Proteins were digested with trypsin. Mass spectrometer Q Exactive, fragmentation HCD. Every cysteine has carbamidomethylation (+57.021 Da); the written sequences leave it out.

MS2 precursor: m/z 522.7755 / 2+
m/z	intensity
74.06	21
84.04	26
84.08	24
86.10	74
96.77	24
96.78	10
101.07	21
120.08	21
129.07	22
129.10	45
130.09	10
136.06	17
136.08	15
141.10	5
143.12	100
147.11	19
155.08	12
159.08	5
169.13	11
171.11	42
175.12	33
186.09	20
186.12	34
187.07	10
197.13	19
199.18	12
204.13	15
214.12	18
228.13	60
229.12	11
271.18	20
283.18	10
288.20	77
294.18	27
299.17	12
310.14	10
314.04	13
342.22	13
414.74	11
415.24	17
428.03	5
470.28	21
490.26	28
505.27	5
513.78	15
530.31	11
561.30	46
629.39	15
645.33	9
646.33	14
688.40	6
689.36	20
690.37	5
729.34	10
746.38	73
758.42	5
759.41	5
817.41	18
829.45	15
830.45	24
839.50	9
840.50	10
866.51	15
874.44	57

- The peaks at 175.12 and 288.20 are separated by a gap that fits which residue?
  The gap is 113.08, which matches leucine or isoleucine (L/I), residue mass 113.08.

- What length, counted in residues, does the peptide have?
  Residues: 11.

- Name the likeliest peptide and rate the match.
    GLGAGQASDLR (prob. 0.99)

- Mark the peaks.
  143.12 = a2, 288.20 = y2, 86.10 = imm L/I, 746.38 = y7, 228.13 = b3, 874.44 = y9, 561.30 = y5, 171.11 = b2, 175.12 = y1, 490.26 = y4, 84.04 = imm Q-NH3, 129.07 = int(GA), 101.07 = imm Q, 689.36 = y6, 186.09 = int(GQ), 271.18 = y2-NH3, 817.41 = y8, 299.17 = b4, 229.12 = int(DL), 159.08 = int(AS)

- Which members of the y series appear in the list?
  y1, y2, y4, y5, y6, y7, y8 and y9.